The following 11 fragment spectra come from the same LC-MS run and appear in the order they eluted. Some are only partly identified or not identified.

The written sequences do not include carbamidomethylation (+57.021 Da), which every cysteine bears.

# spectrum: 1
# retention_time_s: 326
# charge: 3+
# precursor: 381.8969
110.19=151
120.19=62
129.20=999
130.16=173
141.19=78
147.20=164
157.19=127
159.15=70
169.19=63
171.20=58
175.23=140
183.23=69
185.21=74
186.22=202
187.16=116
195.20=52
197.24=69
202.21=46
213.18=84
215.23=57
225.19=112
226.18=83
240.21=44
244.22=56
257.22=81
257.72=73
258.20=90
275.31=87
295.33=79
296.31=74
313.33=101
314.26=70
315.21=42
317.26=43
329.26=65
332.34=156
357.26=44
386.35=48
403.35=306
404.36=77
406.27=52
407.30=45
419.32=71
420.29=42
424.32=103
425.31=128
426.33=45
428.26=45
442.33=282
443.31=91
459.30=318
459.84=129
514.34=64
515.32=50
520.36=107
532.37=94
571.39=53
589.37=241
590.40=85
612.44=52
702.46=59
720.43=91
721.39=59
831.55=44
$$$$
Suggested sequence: KAIELGEAGKK
Posterior probability: 99%
From protein: pyruvate, phosphate dikinase (Nmar_0951, A9A2D6)
Taxon: Nitrosopumilus maritimus
Fragment annotation: y1-H2O 129.20; y4 403.35; b4 442.33; y6 589.37; y1 147.20; y3 332.34; b4-NH3 425.31; b3++ 157.19; b4-H2O 424.32; b3 313.33; y5 532.37; b4 iso1 443.31; y2 275.31; y6 iso1 590.40; y4 iso1 404.36; b2-NH3 183.23; y5-H2O 514.34; y7 702.46; y6-H2O 571.39; b6 612.44; y4-NH3 386.35; y4++ 202.21; y8 831.55

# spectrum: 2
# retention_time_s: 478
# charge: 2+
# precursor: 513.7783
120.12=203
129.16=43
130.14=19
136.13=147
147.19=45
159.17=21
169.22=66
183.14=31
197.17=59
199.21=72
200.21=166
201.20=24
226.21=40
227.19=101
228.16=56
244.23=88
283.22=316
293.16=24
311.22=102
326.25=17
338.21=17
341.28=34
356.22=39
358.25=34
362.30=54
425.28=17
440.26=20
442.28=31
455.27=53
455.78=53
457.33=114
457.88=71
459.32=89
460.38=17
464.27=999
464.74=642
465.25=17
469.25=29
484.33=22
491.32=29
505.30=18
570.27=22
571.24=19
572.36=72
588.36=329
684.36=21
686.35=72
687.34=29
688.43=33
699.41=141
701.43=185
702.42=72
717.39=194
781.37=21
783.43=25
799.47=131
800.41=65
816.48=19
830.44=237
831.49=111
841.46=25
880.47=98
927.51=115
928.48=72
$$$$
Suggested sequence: VPEEITNPK
Posterior probability: 99%
From protein: Methionine--tRNA ligase (metG, A9A2E8)
Taxon: Nitrosopumilus maritimus
Fragment annotation: y8++ 464.27; y7 830.44; y6 701.43; y8 927.51; y7 iso1 831.49; y2-NH3 227.19; b8 880.47; y4 459.32; y2 244.23; y8 iso1 928.48; y5 572.36; y6 iso1 702.42; a2 169.22; b2 197.17; b4 455.27; y1 147.19; y1-H2O 129.16; y2-H2O 226.21; y3-NH3 341.28; y3 358.25; y4-NH3 442.28; b7 783.43; y6-NH3 684.36; y4 iso1 460.38; b3 326.25

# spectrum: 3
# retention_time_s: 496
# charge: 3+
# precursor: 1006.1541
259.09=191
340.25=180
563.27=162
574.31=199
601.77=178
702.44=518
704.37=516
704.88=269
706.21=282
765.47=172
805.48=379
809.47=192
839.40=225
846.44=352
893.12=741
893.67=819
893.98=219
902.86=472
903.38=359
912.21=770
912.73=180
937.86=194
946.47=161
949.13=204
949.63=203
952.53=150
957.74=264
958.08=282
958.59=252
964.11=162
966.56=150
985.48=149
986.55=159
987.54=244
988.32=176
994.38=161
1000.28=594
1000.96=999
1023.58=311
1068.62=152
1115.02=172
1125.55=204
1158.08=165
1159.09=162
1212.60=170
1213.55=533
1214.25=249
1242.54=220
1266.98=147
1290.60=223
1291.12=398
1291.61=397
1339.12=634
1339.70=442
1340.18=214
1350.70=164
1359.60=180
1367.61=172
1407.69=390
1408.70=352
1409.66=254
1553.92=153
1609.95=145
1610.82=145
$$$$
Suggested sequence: GPQGPPGPTGPPGDKGPDGPQGPPGDKGPTGDK
Posterior probability: 99%
From protein: Collagen triple helix repeat (Nmar_0682, A9A489)
Taxon: Nitrosopumilus maritimus
Fragment annotation: y30+++ 912.21; y29+++ 893.12; y29++ 1339.12; precursor-H2O+++ 1000.28; y26++ 1213.55; y7 702.44; y15++ 704.37; y19++ 902.86; y28++ 1291.12; y15 1407.69; b18++ 805.48; b10 846.44; y15 iso1 1408.70; b23++ 1023.58; b32+++ 957.74; y32+++ 987.54; y12 1125.55; y6 574.31; b4 340.25; y24++ 1115.02; y30++ 1367.61; b14 1212.60; b26++ 1158.08; y14 1350.70; y12++ or a7 563.27; b21++ 946.47; y11 1068.62; b18 1609.95; b18 iso1 1610.82

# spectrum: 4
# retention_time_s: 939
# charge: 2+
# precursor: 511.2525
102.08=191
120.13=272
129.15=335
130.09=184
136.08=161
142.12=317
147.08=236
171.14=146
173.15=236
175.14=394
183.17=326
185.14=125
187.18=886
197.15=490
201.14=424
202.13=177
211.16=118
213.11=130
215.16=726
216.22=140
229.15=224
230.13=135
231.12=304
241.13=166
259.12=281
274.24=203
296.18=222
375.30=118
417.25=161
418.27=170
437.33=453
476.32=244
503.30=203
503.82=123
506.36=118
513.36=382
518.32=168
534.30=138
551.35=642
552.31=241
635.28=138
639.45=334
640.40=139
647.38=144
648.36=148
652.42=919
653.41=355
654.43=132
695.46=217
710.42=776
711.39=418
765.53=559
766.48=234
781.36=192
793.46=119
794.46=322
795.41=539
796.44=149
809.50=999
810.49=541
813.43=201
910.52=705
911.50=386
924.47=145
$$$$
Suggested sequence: VEFEVGEGR
Posterior probability: 90%
From protein: Cold-shock DNA-binding domain protein (Nmar_0527, A9A210)
Taxon: Nitrosopumilus maritimus
Fragment annotation: a2 201.14; y1 175.14; y5++ 259.12; imm. F 120.13; b2 229.15; y4 418.27; y7 793.46; b2-H2O 211.16

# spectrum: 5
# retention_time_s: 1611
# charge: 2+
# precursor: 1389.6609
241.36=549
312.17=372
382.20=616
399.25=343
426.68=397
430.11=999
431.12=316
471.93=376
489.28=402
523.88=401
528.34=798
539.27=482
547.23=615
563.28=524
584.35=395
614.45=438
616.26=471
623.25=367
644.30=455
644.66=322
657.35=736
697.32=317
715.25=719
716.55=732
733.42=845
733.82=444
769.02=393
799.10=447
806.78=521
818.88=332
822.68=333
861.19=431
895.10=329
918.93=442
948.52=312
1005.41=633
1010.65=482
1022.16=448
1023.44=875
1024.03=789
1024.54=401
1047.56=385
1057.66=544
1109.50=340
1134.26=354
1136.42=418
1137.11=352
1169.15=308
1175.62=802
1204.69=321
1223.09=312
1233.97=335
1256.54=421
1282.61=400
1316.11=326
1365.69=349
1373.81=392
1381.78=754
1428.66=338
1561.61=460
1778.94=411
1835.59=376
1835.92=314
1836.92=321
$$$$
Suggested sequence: SGALTMTAPIGCSGTTSCNLALTNSHR
Posterior probability: 90%
From protein: Sulfite reductase (Ferredoxin) (Nmar_0679, A9A486)
Taxon: Nitrosopumilus maritimus
Fragment annotation: b5 430.11; y19++ 1023.44; b8 733.42; b7-H2O 644.30; y5 614.45; y16 1778.94; y12 1373.81; y17 1835.59; y2 312.17; y3 399.25; y21++ 1109.50; b5 iso1 431.12

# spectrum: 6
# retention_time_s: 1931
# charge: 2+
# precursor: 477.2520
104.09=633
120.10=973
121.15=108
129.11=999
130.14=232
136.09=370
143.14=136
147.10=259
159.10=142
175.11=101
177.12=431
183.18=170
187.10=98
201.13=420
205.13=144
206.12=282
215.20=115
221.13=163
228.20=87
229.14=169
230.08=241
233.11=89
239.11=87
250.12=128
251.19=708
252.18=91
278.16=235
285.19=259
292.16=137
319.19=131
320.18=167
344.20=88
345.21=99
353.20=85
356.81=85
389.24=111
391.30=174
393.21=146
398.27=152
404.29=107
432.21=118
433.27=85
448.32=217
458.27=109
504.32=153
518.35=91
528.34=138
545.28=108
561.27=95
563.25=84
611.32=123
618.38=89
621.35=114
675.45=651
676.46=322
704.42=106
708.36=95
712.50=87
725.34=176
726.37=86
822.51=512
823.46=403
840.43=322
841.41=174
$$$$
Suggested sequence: MFGNILMK
Posterior probability: 99%
From protein: Radical SAM domain protein (Nmar_0115, A9A154)
Taxon: Nitrosopumilus maritimus
Fragment annotation: y1-H2O 129.11; imm. F 120.10; a2 251.19; y6 675.45; y7 822.51; y1 147.10; y2 278.16; y3 391.30; y4 504.32; b4-H2O 432.21; b5-H2O 545.28; y5 618.38; b5 563.25

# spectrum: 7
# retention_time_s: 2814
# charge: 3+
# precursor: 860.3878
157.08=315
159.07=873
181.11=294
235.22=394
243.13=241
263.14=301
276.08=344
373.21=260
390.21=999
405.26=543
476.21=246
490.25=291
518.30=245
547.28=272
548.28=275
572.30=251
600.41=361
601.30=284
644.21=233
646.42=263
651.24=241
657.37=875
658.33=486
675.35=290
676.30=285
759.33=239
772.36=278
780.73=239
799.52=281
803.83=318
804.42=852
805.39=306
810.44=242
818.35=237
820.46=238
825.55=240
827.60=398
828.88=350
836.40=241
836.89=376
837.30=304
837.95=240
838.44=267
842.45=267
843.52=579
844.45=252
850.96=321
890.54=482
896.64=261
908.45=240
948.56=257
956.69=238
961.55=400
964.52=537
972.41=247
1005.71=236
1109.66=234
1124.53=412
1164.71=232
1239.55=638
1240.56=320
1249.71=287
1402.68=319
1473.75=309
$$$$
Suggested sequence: FAWITMGTPTAYDCCFGPINEK
Posterior probability: 99%
From protein: Alanine--tRNA ligase (alaS, A9A565)
Taxon: Nitrosopumilus maritimus
Fragment annotation: y3 390.21; y6 657.37; imm. W 159.07; y7 804.42; y10 1239.55; b3 405.26; y8 964.52; y6 iso1 658.33; y9 1124.53; y5 600.41; y2 276.08; y10 iso1 1240.56; y11 1402.68; y12 1473.75; y7 iso1 805.39; b14-H2O++ 799.52; y3-NH3 373.21; y17-NH3++ or y17-H2O++ 972.41; b4 518.30; y14++ 836.40; b8 908.45

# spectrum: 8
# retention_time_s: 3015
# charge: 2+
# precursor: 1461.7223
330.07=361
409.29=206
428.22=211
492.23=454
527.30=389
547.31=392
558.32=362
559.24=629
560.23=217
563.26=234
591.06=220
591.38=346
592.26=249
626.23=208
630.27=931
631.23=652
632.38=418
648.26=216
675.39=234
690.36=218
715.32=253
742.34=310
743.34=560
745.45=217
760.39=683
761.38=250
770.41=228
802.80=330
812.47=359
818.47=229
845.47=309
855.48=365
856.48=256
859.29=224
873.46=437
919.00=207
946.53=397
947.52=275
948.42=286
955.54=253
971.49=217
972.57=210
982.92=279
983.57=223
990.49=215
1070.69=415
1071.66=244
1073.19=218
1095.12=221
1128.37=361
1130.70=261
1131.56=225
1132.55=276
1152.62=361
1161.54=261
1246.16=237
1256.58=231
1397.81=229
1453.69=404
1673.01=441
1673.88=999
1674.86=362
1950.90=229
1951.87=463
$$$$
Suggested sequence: QAFGGDAILVDYPGQMEALQQVVTDEK
Posterior probability: 90%
From protein: Phosphoesterase DHHA1 (Nmar_1098, A9A4L6)
Taxon: Nitrosopumilus maritimus
Fragment annotation: b7-NH3 630.27; b8 760.39; b6-NH3 559.24; b8-NH3 743.34; y4 492.23; y15 1673.01; b9 873.46; precursor-NH3++ 1453.69; y8 946.53; b9-H2O 855.48; b6-H2O 558.32; y5 591.38; b8-H2O 742.34; a9 845.47; y8 iso1 947.52; y10 1130.70; b10-NH3 955.54; b8 iso1 761.38; y17 1950.90; y7 818.47; y26++ 1397.81; y10 iso1 1131.56; y19-H2O++ 1073.19; y6 690.36; b6-NH3 iso1 560.23; b10 972.57

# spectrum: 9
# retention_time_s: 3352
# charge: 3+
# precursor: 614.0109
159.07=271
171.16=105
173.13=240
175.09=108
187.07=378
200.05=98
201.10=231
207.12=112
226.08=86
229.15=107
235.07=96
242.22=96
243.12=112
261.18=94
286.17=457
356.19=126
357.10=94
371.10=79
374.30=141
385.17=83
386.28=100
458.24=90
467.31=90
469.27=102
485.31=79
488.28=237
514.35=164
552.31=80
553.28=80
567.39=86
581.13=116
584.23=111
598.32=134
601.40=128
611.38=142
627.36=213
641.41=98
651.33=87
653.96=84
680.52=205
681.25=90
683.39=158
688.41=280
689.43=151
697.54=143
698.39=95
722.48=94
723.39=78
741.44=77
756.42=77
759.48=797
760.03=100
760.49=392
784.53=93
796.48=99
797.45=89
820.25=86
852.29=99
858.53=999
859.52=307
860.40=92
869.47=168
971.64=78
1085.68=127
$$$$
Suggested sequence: DAVVEIQNIVASINLGGK
Posterior probability: 99%
From protein: TATA-box-binding protein (tbp, A9A365)
Taxon: Nitrosopumilus maritimus
Fragment annotation: y9 858.53; y8 759.48; b3 286.17; b2 187.07; y9 iso1 859.52; y7 688.41; a2 159.07; y5 488.28; b6 627.36; b8 869.47; b5 514.35; y7 iso1 689.43; b12-H2O++ 611.38; y4 374.30; y6 601.40; y11 1085.68; y3 261.18; b4 385.17; y10 971.64; y8-H2O 741.44

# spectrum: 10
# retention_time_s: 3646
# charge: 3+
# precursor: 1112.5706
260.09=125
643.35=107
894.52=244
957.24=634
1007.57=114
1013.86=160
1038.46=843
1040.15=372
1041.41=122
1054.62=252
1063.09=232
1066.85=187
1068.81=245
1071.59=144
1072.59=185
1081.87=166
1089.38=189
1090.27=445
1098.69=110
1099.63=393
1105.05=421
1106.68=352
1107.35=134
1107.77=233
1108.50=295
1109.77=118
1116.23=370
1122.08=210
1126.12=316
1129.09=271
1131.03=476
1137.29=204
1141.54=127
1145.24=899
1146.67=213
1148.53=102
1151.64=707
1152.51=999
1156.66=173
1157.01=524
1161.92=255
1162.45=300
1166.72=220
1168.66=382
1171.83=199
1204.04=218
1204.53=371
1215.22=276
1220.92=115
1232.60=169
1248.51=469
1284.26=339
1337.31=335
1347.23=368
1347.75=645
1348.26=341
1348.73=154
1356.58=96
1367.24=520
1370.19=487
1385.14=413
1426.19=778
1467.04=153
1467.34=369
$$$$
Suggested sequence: VCLNGVPVFAVDTVDIIENSSVLPDEGLAHR
Posterior probability: 60%
Fragment annotation: y25++ 1347.23; y8 894.52; b20-H2O++ 1063.09; y22-H2O++ 1166.72; b11 1156.66; b2 260.09; y9 1007.57; b6 643.35

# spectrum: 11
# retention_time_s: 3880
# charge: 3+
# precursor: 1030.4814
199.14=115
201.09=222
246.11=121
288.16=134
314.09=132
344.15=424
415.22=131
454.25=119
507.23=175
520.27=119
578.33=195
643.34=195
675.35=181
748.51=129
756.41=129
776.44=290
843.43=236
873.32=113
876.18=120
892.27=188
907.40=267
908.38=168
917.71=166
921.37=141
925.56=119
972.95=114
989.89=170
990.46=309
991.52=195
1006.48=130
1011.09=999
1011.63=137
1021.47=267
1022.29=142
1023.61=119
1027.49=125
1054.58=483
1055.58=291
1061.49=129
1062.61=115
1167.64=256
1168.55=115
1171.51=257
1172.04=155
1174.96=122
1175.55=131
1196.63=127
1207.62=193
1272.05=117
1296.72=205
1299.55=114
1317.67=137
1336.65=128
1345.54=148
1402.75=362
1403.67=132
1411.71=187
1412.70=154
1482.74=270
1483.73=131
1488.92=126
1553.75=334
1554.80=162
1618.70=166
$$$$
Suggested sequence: ISEAFEAESVDESALNLCAALAGGEHGDAR
Posterior probability: 90%
From protein: ORC1-type DNA replication protein (Nmar_0001, A9A4Z2)
Taxon: Nitrosopumilus maritimus
Fragment annotation: b20++ 1054.58; y3-NH3 344.15; y23++ 1171.51; b2 201.09; y18++ 892.27; y26++ 1345.54; b23++ 1175.55; b7 748.51; y15++ 756.41; y29++ 1488.92; y2 246.11; a5 520.27; y25++ 1272.05

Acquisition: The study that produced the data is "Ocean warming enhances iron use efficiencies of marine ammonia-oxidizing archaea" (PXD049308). Species sampled: Nitrosopumilus maritimus SCM1. Conditions of this sample: strain: SCM1; material: whole cells; medium: trace metal clean medium with 1 mM ammonia. The digest was prepared with trypsin. The experiment used Orbitrap Fusion as its mass spectrometer. Fragment masses are of low resolution, good to about 0.5 m/z.